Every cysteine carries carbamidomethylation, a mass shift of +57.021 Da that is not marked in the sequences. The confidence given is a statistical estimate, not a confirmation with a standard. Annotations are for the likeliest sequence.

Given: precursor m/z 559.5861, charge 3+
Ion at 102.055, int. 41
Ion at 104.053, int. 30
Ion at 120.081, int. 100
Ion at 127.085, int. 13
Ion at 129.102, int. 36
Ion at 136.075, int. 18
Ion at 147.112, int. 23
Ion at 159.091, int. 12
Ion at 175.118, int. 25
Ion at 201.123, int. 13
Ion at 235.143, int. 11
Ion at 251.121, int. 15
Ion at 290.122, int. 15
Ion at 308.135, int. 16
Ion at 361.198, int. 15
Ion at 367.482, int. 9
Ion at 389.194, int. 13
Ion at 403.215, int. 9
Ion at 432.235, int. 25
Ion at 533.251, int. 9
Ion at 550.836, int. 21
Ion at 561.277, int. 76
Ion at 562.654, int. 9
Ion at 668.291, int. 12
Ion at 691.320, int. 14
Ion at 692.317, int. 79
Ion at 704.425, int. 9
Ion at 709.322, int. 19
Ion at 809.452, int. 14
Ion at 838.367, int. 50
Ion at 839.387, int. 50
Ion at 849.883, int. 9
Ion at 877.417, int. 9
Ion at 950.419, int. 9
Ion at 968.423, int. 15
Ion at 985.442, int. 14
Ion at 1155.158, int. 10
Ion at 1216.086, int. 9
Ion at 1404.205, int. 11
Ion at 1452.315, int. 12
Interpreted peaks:
175.118  y1+ +R
361.198  y2+ +W
432.235  y3+ +A
561.277  y4+ +E
692.317  y5+ +M
839.387  y6+ +F
968.423  y7+ +E
308.135  b2+ +[+42.0106]-QH
709.322  b7+
838.367  b8+ +E
985.442  b9+ +F
950.419  y7-H2O+
290.122  b2-H2O+
389.194  b3-H2O+
533.251  b5-H2O+
691.320  b7-H2O+
102.055  immonium E
104.053  immonium M
120.081  immonium F
159.091  immonium W
Match: [+42.0106]-QHVGSSAEFMEAWR
Certainty: near certain
Modifications: acetylation on the N-terminus
Error: -2.9 ppm
Backbone bonds with an ion: 8 of 13
From protein: Calretinin (CALB2, P22676)
Protein's organism: Homo sapiens
Measured neutral mass: 1675.736 Da

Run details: The origin of the sample is Homo sapiens. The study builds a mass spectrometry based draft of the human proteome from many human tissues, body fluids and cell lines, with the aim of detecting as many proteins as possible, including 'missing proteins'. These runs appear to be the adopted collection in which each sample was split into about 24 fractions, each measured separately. Protease: trypsin. Peptide fragmentation: HCD.